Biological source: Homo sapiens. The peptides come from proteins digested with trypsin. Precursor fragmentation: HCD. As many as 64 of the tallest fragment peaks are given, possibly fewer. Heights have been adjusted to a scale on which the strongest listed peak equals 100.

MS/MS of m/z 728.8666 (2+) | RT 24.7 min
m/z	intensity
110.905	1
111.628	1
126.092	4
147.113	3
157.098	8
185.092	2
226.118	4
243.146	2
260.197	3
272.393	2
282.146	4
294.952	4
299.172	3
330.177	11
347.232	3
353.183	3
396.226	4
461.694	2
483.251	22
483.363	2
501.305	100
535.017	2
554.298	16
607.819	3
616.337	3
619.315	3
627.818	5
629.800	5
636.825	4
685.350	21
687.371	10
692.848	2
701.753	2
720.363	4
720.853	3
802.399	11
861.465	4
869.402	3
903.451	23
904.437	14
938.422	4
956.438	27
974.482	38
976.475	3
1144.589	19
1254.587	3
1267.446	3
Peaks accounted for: [(147.11, "y1"), (260.20, "y2"), (347.23, "y3"), (501.31, "y5"), (616.34, "y6"), (687.37, "y7"), (802.40, "y8"), (903.45, "y9"), (974.48, "y10"), (1144.59, "y11"), (636.83, "y12^2"), (685.35, "y13^2"), (185.09, "b2"), (483.25, "b4"), (554.30, "b5"), (956.44, "b9"), (627.82, "y12-H2O^2"), (938.42, "b9-H2O"), (157.10, "a2"), (720.36, "precursor-NH3^2"), (226.12, "internal PQ"), (299.17, "internal QK[Acetyl]"), (396.23, "internal PQK[Acetyl]"), (126.09, "imm(K(ac)-NH3)")]
Assignment: SPQK[Acetyl]ATDADPGSLK (confidence 85%); or [Acetyl]-SPQKATDADPGSLK (confidence 15%)
These differ only in where the modification sits.
Calculated mass: 1455.7205 Da; Error: -1.3 ppm; Share of listed intensity explained: 80%; Backbone bonds with an ion: 12 of 13; From protein: Uncharacterized protein C3orf62 (C3orf62, Q6ZUJ4); Position in protein: 224-237; Species: Homo sapiens